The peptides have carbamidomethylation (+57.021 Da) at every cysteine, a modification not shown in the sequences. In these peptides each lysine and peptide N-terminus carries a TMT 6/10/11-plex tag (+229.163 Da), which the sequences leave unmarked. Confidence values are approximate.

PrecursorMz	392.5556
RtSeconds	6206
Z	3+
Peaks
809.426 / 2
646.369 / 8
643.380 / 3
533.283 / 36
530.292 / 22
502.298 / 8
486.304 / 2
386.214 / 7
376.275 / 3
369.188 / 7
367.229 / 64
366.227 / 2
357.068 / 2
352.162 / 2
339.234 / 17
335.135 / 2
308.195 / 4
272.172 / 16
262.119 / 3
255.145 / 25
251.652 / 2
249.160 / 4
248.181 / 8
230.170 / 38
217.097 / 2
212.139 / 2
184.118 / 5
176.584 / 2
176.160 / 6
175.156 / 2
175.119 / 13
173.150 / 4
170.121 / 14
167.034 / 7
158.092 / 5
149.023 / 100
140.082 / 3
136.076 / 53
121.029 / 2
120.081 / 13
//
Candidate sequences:
  HYIFNPR - 99%
Modified residues: only the fixed ones | Calculated monoisotopic mass: 1174.6450 Da | Error: -0.0 ppm | Intensity explained: 66% | Bond coverage: 6 of 6 | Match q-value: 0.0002 | Taxon: Homo sapiens | Order not fixed by the main ion series: none
What each peak is: imm F = 120.081, imm Y = 136.076, y1-NH3 = 158.092, y1 = 175.119, b1(2+) = 184.118, tag ion = 230.170, y2-NH3 = 255.145, internal FN = 262.119, y2 = 272.172, a1 = 339.234, b1 = 367.229, y3-NH3 = 369.188, y3 = 386.214, a2 = 502.298, b2 = 530.292, y4 = 533.283, b3 = 643.380, y5 = 646.369, y6 = 809.426

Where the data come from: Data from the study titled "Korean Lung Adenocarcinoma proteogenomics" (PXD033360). Sample origin: Homo sapiens. Recorded for this sample: material: lung tissue; clinical group: never-smoker lung adenocarcinoma without EGFR or ALK alteration; extract: tryptic peptides, high-pH reversed-phase fraction, global proteome; fraction: 10. The proteins had been digested by trypsin. The instrument was Q Exactive, and the fragmentation method was HCD.